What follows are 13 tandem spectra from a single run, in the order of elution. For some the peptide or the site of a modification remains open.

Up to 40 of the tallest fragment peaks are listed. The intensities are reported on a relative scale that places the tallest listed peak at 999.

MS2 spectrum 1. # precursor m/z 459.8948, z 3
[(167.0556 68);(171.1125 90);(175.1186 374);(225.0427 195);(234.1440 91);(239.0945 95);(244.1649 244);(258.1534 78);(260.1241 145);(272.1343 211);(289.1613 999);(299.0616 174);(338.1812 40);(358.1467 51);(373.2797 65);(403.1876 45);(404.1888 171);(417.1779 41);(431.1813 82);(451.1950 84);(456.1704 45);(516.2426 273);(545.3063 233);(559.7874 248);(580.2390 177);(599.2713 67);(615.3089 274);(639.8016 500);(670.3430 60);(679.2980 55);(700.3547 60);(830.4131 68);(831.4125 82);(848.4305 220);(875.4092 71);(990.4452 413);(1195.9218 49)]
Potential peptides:
* VC[+57.0215]NRPAYLDNR 0.85
Modifications: carbamidomethylation on C2; Mass error: +0.5 ppm
Ion assignments: 175.1186: y1 +R | 289.1613: y2 +N | 404.1888: y3 +D | 848.4305: y7 | 559.7874: y9^2 +NR | 639.8016: y10^2 +C[+57.0215] | 272.1343: y2-NH3 | 830.4131: y7-H2O | 431.1813: internal-C[+57.0215]NR

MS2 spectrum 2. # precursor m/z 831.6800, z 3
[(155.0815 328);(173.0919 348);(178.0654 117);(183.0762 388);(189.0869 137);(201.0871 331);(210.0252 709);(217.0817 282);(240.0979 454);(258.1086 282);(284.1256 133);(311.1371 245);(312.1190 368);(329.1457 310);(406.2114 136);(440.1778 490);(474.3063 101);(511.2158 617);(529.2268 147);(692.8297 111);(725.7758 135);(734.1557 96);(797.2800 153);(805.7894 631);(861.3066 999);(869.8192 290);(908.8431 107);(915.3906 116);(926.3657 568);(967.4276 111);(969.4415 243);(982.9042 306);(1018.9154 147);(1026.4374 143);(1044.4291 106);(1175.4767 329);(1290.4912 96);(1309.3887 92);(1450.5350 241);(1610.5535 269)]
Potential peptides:
* EAEQALLQC[+57.0215]C[+57.0215]DMEDH[+57.0215]AEC[+57.0215]VK 0.65
* EAEQALLQC[+57.0215]C[+57.0215]DMED[+57.0215]HAEC[+57.0215]VK 0.05
Positional isomers that this scan does not fully resolve.
Ion assignments for the first candidate: 406.2114: y3 +C[+57.0215]VK | 915.3906: y7 | 1044.4291: y8 +E | 1175.4767: y9 +M | 1290.4912: y10 +D | 1450.5350: y11 +C[+57.0215] | 725.7758: y11^2 | 1610.5535: y12 +C[+57.0215] | 805.7894: y12^2 | 869.8192: y13^2 +Q | 926.3657: y14^2 +L | 982.9042: y15^2 +L | 201.0871: b2 +EA | 529.2268: b5 +EQA | 797.2800: y12-NH3^2 | 861.3066: y13-NH3^2 | 183.0762: b2-H2O | 312.1190: b3-H2O | 440.1778: b4-H2O | 511.2158: b5-H2O | 1026.4374: b9-NH3 | 173.0919: a2 | 240.0979: internal-EQ-H2O | 258.1086: internal-EQ | 311.1371: internal-AEQ-H2O | 329.1457: internal-AEQ

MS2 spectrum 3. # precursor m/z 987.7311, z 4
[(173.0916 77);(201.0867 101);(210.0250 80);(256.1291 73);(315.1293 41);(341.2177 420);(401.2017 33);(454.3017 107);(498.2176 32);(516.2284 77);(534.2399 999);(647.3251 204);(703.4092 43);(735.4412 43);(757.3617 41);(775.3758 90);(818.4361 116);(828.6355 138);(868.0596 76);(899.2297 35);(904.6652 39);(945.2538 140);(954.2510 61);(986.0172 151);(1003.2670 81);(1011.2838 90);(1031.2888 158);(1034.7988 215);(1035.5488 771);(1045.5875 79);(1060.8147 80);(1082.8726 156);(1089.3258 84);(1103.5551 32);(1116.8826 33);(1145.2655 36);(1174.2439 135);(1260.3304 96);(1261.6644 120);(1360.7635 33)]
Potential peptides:
* GDSPASSTPIYVSHKTDVEGPTNMDVTDVKDNTITVR selected as M+1 0.55
Ion assignments: 703.4092: y6 | 818.4361: y7 +D | 1045.5875: y9 +VK | 1261.6644: y11 +TD | 1360.7635: y12 +V | 401.2017: y7-NH3^2

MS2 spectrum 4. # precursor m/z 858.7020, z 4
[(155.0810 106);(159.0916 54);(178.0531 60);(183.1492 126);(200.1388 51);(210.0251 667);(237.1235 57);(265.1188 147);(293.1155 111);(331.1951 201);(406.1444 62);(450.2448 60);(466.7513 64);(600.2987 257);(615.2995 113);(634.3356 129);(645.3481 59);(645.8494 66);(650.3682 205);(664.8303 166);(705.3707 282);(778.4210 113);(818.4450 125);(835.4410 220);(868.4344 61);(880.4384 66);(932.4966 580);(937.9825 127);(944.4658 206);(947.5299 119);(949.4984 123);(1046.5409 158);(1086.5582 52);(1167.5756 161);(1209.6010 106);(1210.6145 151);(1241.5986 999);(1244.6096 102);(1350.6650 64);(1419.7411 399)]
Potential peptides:
* KVMIKPYSPM[+15.9949]TFVQTDKPIYNPGQTVQFR selected as M+2 0.70
* KVM[+15.9949]IKPYSPMTFVQTDKPIYNPGQTVQFR selected as M+2 0.15
Positional isomers that this scan does not fully resolve.
Ion assignments for the first candidate: 450.2448: y3 +QFR | 650.3682: y5 +TV | 778.4210: y6 +Q | 835.4410: y7 +G | 932.4966: y8 +P | 466.7513: y8^2 | 1046.5409: y9 +N | 1209.6010: y10 +Y | 1419.7411: y12 +PI | 947.5299: b8 | 937.9825: y16-NH3^2 | 1210.6145: y10 M+1

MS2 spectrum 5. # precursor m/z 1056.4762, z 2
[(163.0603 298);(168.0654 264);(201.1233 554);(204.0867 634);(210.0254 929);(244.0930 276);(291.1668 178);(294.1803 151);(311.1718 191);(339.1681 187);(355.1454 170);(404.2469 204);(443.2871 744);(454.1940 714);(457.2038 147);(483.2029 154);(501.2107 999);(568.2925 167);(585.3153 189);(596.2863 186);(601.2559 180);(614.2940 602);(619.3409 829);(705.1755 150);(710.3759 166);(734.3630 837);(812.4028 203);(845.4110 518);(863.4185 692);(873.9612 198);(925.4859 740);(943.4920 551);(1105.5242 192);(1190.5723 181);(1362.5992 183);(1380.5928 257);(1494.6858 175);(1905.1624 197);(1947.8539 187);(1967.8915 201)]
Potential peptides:
* EVGADFLDC[+57.0215]EIEN[+0.9840]GGTLGSK 0.90
Modifications: carbamidomethylation on C9 and deamidation on N13; Mass error: +0.6 ppm; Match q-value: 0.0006
Ion assignments: 291.1668: y3 +GSK | 404.2469: y4 +L | 619.3409: y7 +GGT | 734.3630: y8 +N[+0.9840] | 863.4185: y9 +E | 1105.5242: y11 +EI | 1380.5928: y13 +DC[+57.0215] | 845.4110: y9-H2O | 1362.5992: y13-H2O | 339.1681: b4-H2O | 454.1940: b5-H2O | 601.2559: b6-H2O | 1947.8539: b19-H2O | 201.1233: a2 | 244.0930: internal-GAD

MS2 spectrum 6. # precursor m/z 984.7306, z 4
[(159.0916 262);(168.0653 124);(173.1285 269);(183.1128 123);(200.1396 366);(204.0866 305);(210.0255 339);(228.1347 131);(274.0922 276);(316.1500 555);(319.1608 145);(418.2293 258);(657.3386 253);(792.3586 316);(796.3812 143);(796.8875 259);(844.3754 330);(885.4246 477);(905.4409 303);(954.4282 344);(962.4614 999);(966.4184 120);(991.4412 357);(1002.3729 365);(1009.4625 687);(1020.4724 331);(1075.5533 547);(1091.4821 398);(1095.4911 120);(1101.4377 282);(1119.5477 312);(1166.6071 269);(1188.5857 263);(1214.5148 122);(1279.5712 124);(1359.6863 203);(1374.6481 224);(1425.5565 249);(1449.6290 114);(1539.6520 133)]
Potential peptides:
* NIKEDEDFIESNKMHGINGQLYGNLLGLNMEVGDK selected as M+1 0.55
* NIKEDEDFIESNKMHGIN[+0.9840]GQLYGNLLGLNMEVGDK 0.30
* NIKEDEDFIESN[+0.9840]KMHGINGQLYGNLLGLNMEVGDK 0.05
Either deamidation, or the instrument picked a heavier isotope.
Ion assignments for the first candidate: 319.1608: y3 +GDK | 418.2293: y4 +V | 792.3586: y7 +NME | 905.4409: y8 +L | 962.4614: y9 +G | 1075.5533: y10 +L | 1359.6863: y13 +GNL | 228.1347: b2 +NI | 844.3754: b7 | 991.4412: b8 +F | 200.1396: a2

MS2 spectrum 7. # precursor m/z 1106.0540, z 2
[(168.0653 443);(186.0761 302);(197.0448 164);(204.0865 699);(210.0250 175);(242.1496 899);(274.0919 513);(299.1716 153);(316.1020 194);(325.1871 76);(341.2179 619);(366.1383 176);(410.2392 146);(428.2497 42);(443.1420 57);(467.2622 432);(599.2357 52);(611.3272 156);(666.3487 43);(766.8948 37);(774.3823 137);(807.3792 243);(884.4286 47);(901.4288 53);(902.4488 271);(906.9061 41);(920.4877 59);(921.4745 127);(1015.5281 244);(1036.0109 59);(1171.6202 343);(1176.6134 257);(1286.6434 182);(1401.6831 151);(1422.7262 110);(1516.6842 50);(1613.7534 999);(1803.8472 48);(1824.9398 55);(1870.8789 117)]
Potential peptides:
* [+43.0058]-VVVSGLPDDDGVIQYGHELR 0.90
Modifications: carbamylation on the N-terminus; Mass error: -1.5 ppm; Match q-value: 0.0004
Ion assignments: 611.3272: y5 | 774.3823: y6 +Y | 902.4488: y7 +Q | 1015.5281: y8 +I | 1171.6202: y10 +GV | 1286.6434: y11 +D | 1401.6831: y12 +D | 1516.6842: y13 +D | 1613.7534: y14 +P | 807.3792: y14^2 | 1870.8789: y17 +SGL | 242.1496: b2 +[+43.0058]-VV | 341.2179: b3 +V | 428.2497: b4 +S | 884.4286: y7-H2O | 410.2392: b4-H2O | 467.2622: b5-H2O | 443.1420: internal-PDDD

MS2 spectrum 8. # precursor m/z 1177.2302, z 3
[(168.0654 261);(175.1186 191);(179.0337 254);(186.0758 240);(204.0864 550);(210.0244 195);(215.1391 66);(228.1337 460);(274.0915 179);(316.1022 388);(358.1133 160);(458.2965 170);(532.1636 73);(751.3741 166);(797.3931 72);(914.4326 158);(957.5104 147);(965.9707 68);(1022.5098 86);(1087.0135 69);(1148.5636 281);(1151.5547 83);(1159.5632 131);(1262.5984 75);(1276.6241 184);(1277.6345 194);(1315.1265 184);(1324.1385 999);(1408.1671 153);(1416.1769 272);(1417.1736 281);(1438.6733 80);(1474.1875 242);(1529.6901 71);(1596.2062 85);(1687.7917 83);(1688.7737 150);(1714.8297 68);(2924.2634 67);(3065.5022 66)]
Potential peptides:
* LNIDQNGQPTFQ[+0.9840]ELSRPNWMSDELIQNANR 0.80
* LNIDQN[+0.9840]GQPTFQELSRPNWMSDELIQNANR 0.10
Positional isomers that this scan does not fully resolve.
Ion assignments for the first candidate: 175.1186: y1 +R | 957.5104: y8 | 1159.5632: y10 +SD | 1687.7917: y14 | 965.9707: y16^2 +SR | 1022.5098: y17^2 +L | 1087.0135: y18^2 +E | 1151.5547: y19^2 +Q[+0.9840] | 1324.1385: y22^2 +PTF | 228.1337: b2 +LN | 1408.1671: b24^2 | 1315.1265: y22-H2O^2

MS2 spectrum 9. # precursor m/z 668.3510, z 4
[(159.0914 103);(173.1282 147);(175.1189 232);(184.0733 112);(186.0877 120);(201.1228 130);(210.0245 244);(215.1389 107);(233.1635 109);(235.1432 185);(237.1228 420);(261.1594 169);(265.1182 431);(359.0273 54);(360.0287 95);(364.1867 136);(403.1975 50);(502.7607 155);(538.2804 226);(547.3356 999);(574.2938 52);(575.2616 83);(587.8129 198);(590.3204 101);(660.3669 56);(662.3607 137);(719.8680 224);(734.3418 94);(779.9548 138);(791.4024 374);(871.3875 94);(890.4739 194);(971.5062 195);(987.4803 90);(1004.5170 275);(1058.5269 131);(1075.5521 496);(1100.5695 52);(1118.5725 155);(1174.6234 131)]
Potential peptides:
* IKSIVEEGDFITYVANVEDPFKR selected as M+1 0.99
Modifications: none; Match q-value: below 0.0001
Ion assignments: 175.1189: y1 +R | 547.3356: y4 +PFK | 662.3607: y5 +D | 791.4024: y6 +E | 890.4739: y7 +V | 1004.5170: y8 +N | 502.7607: y8^2 | 1075.5521: y9 +A | 538.2804: y9^2 | 1174.6234: y10 +V | 587.8129: y10^2 | 719.8680: y12^2 +TY | 971.5062: b9 | 1118.5725: b10 +F | 987.4803: y8-NH3 | 1058.5269: y9-NH3 | 1100.5695: b10-H2O | 173.1282: internal-SI-CO | 186.0877: internal-AN | 201.1228: internal-SI | 215.1389: internal-IT | 233.1635: internal-FI-CO | 237.1228: internal-TY-CO | 261.1594: internal-FI | 265.1182: internal-TY | 364.1867: internal-TYV

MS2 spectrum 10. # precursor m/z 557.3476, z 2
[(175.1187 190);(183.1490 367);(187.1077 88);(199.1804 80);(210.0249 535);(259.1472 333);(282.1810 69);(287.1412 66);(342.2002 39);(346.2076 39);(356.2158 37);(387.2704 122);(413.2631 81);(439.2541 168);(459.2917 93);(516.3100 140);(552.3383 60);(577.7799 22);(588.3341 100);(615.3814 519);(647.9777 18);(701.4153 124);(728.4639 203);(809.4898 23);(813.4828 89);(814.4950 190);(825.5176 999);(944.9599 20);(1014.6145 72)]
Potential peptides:
* VSILLELQAK 0.99
Modifications: none; Mass error: +0.1 ppm; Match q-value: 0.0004
Ion assignments: 346.2076: y3 +QAK | 459.2917: y4 +L | 588.3341: y5 +E | 701.4153: y6 +L | 814.4950: y7 +L | 1014.6145: y9 +SI | 187.1077: b2 +VS | 282.1810: b3-H2O

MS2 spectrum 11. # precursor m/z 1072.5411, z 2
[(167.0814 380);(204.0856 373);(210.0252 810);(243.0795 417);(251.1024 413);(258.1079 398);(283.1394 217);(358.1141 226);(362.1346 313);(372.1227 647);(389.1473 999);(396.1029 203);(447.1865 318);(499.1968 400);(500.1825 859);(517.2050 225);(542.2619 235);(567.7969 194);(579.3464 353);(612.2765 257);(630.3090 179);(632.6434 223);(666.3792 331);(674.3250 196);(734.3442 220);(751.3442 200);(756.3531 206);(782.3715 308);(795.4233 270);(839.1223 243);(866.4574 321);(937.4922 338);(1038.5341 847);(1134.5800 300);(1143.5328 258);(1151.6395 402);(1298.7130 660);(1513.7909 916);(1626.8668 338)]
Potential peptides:
* QMEQISQFLTAAESYGVIK selected as M+1 0.99
Modifications: none; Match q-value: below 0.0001
Ion assignments: 579.3464: y5 | 666.3792: y6 +S | 795.4233: y7 +E | 866.4574: y8 +A | 937.4922: y9 +A | 1038.5341: y10 +T | 1151.6395: y11 +L | 1513.7909: y14 +SQF | 1626.8668: y15 +I | 389.1473: b3 +QME | 517.2050: b4 +Q | 567.7969: y11-NH3^2 | 243.0795: b2-NH3 | 372.1227: b3-NH3 | 499.1968: b4-H2O | 500.1825: b4-NH3 | 612.2765: b5-H2O | 251.1024: internal-SY | 258.1079: internal-EQ

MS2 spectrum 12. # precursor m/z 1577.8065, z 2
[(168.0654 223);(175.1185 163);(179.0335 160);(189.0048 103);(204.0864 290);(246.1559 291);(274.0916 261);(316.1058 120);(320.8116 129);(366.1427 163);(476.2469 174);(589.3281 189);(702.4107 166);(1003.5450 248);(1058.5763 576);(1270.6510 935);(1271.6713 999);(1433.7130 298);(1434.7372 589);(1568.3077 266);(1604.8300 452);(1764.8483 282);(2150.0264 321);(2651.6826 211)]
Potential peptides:
* KIGLSELFDSANLC[+57.0215]GLYPDNELLLTEAR selected as M+3 0.70
* KIGLSELFDSAN[+0.9840]LC[+57.0215]GLYPDNELLLTEAR selected as M+2 0.20
Either deamidation, or the instrument picked a heavier isotope.
Ion assignments for the first candidate: 175.1185: y1 +R | 246.1559: y2 +A | 476.2469: y4 +TE | 589.3281: y5 +L | 702.4107: y6 +L | 1058.5763: y9 +NEL | 1270.6510: y11 +PD | 1433.7130: y12 +Y | 1003.5450: b9

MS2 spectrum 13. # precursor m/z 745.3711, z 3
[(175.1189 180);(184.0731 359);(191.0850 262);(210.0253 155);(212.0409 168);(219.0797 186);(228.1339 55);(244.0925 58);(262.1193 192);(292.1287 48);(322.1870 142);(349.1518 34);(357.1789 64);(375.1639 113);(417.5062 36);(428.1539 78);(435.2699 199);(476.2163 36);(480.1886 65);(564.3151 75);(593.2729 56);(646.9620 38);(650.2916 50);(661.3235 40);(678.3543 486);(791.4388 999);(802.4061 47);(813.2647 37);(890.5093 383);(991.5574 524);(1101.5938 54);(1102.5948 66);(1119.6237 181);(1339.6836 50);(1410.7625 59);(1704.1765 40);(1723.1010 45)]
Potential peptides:
* SMFNLTEAGYQTVLNELFR selected as M+1 0.99
Modifications: none; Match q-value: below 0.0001
Ion assignments: 175.1189: y1 +R | 322.1870: y2 +F | 435.2699: y3 +L | 564.3151: y4 +E | 678.3543: y5 +N | 791.4388: y6 +L | 890.5093: y7 +V | 991.5574: y8 +T | 1119.6237: y9 +Q | 1339.6836: y11 +GY | 219.0797: b2 +SM | 480.1886: b4 +FN | 593.2729: b5 +L | 661.3235: y5-NH3 | 1101.5938: y9-H2O | 1102.5948: y9-NH3 | 191.0850: a2 | 228.1339: internal-NL | 244.0925: internal-NE | 262.1193: internal-FN | 292.1287: internal-YQ | 349.1518: internal-GYQ | 357.1789: internal-LNE

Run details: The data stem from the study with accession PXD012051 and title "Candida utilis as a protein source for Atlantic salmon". The sample originates from Salmo salar. Sample details: material: blood plasma. Protease for the digest: trypsin. Analysis was carried out on Q Exactive.